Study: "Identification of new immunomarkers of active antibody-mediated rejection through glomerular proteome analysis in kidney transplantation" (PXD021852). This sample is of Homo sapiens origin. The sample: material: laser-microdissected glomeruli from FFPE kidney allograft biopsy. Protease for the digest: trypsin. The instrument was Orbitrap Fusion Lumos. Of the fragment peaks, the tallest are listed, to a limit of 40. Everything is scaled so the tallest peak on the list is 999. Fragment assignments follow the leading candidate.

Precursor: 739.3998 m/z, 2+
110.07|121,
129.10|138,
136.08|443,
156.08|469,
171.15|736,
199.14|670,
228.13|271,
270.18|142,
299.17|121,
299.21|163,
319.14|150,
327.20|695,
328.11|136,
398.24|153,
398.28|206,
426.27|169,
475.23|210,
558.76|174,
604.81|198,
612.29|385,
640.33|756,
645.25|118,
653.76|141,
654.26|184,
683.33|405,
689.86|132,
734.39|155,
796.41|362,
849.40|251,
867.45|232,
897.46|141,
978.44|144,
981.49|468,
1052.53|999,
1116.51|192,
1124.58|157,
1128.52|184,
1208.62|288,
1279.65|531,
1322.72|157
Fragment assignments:
156.08	y_1
319.14	y_2
475.23	y_3
612.29	y_4
683.33	y_5
796.41	y_6
867.45	y_7
981.49	y_8
1052.53	y_9
1208.62	y_11
604.81	y_11^2
1279.65	y_12
640.33	y_12^2
689.86	y_13^2
199.14	b_2
270.18	b_3
327.20	b_4
426.27	b_5
1322.72	b_13
171.15	a_2
299.21	a_4
398.28	a_5
228.13	int. VAG
299.17	int. NAL
110.07	immonium H
136.08	immonium Y
Match: VVAGVANALAHK(fo)YH 0.90
Formula: C67H104N20O18; Theoretical neutral mass: 1476.7837 Da; Share of listed intensity explained: 81%; Bond coverage: 13 of 13; Measured neutral mass: 1476.785 Da